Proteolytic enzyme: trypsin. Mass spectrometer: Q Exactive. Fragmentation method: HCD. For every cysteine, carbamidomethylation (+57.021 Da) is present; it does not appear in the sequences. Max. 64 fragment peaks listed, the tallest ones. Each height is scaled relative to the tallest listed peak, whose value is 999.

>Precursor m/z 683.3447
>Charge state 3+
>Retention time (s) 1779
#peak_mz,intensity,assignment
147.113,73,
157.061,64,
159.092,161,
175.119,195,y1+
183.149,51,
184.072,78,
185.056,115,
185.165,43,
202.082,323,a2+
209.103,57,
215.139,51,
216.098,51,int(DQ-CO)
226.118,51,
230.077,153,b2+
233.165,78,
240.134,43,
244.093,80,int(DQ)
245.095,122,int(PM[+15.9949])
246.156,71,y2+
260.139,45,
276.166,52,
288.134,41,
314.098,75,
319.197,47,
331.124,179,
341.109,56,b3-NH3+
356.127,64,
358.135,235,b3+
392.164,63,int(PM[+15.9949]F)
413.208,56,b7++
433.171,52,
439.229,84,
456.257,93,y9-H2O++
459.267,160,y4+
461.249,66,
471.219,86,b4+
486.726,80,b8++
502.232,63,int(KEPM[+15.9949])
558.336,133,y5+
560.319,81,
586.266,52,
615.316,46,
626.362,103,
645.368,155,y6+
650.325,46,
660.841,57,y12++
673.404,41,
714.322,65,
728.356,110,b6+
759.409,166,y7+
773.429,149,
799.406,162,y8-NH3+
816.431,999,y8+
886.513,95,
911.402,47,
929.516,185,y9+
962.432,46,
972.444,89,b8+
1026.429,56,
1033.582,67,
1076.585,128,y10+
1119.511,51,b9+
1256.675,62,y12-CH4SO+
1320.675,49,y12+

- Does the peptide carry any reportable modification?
  Yes, namely oxidation on M8.

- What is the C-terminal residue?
  R = arginine.

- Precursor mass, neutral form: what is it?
  2047.012 Da = 3 × (m/z − 1.00728).

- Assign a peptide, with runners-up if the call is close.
  * NDQLKEPM[+15.9949]FLGNSVNVAR (confidence 99%)